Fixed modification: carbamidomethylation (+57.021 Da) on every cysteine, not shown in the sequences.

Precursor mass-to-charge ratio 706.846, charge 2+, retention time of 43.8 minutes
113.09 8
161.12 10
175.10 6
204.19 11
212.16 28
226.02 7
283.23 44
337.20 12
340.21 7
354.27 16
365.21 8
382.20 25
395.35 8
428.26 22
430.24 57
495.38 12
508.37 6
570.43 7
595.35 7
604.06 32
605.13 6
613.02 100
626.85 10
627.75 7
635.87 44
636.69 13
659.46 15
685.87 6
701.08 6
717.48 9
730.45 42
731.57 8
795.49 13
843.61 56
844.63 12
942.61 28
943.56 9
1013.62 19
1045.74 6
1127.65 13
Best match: GMPNAVIANDPEGK
Estimated confidence: 0.99
PTMs: none
Bond coverage: 9 of 13
Taxon: Methylorubrum extorquens
Order taken from the database: G1-M2, N9-D10, P11-E12, G13-K14
Ions assigned:
113.09 8 none
161.12 10 a2
175.10 6 none
204.19 11 y2
212.16 28 none
226.02 7 none
283.23 44 none
337.20 12 none
340.21 7 none
354.27 16 none
365.21 8 none
382.20 25 b4-H2O
395.35 8 none
428.26 22 none
430.24 57 y4
495.38 12 none
508.37 6 none
570.43 7 b6
595.35 7 none
604.06 32 y12-H2O 2+
605.13 6 none
613.02 100 y12 2+
626.85 10 none
627.75 7 none
635.87 44 none
636.69 13 none
659.46 15 y6
685.87 6 none
701.08 6 none
717.48 9 none
730.45 42 y7
731.57 8 y7 isotope
795.49 13 none
843.61 56 y8
844.63 12 y8 isotope
942.61 28 y9
943.56 9 y9 isotope
1013.62 19 y10
1045.74 6 none
1127.65 13 y11

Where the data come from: The sample analysed here came from Methylorubrum extorquens PA1. Recorded for this sample: strain: PA1; material: bacterial cells. The sample was digested using trypsin. Recorded with HCD fragmentation (instrument: Orbitrap Fusion). MS2 resolution: low (0.5 m/z tolerance).